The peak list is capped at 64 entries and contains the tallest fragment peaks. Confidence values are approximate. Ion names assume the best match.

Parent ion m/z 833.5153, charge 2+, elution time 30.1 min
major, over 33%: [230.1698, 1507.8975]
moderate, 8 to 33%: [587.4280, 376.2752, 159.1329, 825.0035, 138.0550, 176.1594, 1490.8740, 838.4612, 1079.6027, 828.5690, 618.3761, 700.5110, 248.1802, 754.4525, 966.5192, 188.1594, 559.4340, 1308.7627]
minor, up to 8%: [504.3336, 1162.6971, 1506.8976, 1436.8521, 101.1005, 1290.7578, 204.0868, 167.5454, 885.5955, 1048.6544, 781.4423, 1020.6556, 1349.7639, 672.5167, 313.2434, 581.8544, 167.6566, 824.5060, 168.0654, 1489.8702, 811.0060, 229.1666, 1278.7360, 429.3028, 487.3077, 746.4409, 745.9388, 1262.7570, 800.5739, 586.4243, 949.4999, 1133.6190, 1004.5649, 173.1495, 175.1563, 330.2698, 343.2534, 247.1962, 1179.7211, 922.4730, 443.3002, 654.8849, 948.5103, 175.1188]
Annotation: 376.28: y1; 504.33: y2; 618.38: y3; 781.44: y4; 838.46: y5; 966.52: y6; 1079.60: y7; 587.43: b1; 700.51: b2; 828.57: b3; 885.60: b4; 443.30: b4 2+; 1048.65: b5; 1162.70: b6; 581.85: b6 2+; 1290.76: b7; 487.31: y2-NH3; 949.50: y6-NH3; 559.43: a1; 672.52: a2; 800.57: a3; 1020.66: a5; 1262.76: a7; 824.51: precursor-H2O 2+; 825.00: precursor-NH3 2+; 230.17: intact tag
Ranking: {"(tmt)-K(tmt)LQGYNQK(tmt)": "confident, 99%"}
Modified residues: a TMT 6/10/11-plex tag on the N-terminus, a TMT 6/10/11-plex tag on K1 and a TMT 6/10/11-plex tag on K8 | Chemical formula: C67[13C]12H131N16[15N]3O19 | Precursor error: -1.3 ppm | From protein: Glutathione S-transferase rho (A0A669DX73) | Residues whose order the peaks leave open: none

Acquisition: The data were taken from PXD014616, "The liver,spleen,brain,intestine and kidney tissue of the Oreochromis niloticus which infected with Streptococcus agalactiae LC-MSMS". Sample species: Oreochromis niloticus niloticus. Protease: trypsin. The mass spectrometer used was Q Exactive, with HCD as the fragmentation method.